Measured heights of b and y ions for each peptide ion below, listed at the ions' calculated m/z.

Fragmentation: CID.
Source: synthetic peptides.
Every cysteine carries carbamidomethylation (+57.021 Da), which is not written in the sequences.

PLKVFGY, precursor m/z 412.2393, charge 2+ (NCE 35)
182.081 21 y1+
211.144 18 b2+
239.103 20 y2+
293.192 1 b5++
321.702 5 b6++
339.239 7 b3+
386.171 9 y3+
438.307 12 b4+
485.239 5 y4+
585.376 14 b5+
613.334 100 y5+
642.397 18 b6+
726.419 45 y6+

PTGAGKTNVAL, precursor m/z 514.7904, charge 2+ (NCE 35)
199.108 13 b2+
203.139 8 y2+
256.129 5 b3+
327.166 12 b4+
364.190 2 b8++
384.188 7 b5+
413.725 20 b9++
416.250 2 y4+
449.243 100 b10++
466.264 5 y10++
613.330 3 b7+
645.393 2 y6+
702.414 17 y7+
727.373 4 b8+
773.452 4 y8+
826.442 21 b9+
830.473 47 y9+
897.479 6 b10+
931.521 11 y10+

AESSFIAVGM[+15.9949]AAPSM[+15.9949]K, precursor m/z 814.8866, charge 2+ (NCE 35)
294.148 1 y2+
381.180 2 y3+
478.233 96 y4+
522.219 2 b5+
549.270 13 y5+
620.307 5 y6+
635.304 4 b6+
706.341 5 b7+
714.847 1 y14++
767.343 4 y7+
805.409 10 b8+
824.364 20 y8+
862.430 2 b9+
923.432 11 y9+
994.470 17 y10+
1009.466 4 b10+
1080.503 13 b11+
1107.554 7 y11+
1151.540 100 b12+
1248.593 1 b13+
1254.622 1 y12+
1482.660 2 b15+

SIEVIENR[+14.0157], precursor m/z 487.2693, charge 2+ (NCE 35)
189.135 10 y1+
201.123 35 b2+
273.156 5 y4++
303.178 20 y2+
322.690 2 y5++
330.166 33 b3+
387.211 35 y6++
429.234 48 b4+
432.220 56 y3+
443.753 6 y7++
542.318 30 b5+
545.304 70 y4+
644.373 51 y5+
671.361 11 b6+
773.415 100 y6+
785.404 3 b7+